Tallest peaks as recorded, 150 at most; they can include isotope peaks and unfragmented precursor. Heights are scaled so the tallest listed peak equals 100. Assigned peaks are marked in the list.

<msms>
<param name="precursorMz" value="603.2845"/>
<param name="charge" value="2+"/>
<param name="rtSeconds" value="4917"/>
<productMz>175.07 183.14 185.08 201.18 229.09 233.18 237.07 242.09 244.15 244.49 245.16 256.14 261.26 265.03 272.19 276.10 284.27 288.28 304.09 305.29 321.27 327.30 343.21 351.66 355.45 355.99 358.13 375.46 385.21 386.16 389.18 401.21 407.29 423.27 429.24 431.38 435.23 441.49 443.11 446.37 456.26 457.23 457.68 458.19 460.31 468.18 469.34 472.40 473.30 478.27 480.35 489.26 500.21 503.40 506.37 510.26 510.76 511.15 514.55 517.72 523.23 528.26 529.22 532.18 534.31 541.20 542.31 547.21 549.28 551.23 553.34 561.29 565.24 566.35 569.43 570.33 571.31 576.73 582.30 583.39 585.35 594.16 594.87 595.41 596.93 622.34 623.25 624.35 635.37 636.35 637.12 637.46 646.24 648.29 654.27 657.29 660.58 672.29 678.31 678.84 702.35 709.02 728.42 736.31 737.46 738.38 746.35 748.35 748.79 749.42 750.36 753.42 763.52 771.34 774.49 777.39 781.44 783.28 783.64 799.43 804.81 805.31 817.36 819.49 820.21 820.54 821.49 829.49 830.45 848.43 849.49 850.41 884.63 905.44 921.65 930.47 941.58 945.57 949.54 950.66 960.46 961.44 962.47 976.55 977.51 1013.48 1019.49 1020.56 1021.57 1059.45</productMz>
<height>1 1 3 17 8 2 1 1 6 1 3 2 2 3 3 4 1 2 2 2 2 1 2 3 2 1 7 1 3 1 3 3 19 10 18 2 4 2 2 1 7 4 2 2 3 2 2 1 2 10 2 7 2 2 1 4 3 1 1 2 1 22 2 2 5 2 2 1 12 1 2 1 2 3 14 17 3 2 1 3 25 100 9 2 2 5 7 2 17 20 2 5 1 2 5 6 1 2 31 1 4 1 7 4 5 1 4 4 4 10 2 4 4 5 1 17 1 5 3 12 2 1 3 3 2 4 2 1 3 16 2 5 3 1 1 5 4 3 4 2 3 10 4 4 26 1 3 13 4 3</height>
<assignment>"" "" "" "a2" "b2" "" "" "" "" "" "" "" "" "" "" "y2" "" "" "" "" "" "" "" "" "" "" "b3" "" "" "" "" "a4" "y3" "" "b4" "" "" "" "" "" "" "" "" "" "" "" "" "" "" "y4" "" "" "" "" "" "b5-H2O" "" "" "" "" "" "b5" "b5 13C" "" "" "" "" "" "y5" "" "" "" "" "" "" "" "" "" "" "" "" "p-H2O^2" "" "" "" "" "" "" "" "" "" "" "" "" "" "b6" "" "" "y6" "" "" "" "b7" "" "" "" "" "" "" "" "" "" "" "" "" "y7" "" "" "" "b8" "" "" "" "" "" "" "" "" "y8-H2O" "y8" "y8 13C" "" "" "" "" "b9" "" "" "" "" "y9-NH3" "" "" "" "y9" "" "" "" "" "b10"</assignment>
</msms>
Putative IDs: {"DIEAVEAAMEK": 0.99}
Monoisotopic mass: 1204.5646 Da; Precursor error: -8.4 ppm; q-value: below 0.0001; Species: Prymnesium parvum; Residues the ladder does not order: D1-I2

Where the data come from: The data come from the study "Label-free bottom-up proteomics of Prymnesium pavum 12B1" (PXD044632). Organism of origin: Prymnesium parvum. Experimental condition: strain: 12B1; material: lyophilized cell pellet; extract: tryptic peptides (urea/SDS lysate). Enzyme used for proteolysis: trypsin. MS2 spectra: CID, acquired on Orbitrap Fusion. Expect fragment mass errors of up to 0.5 m/z.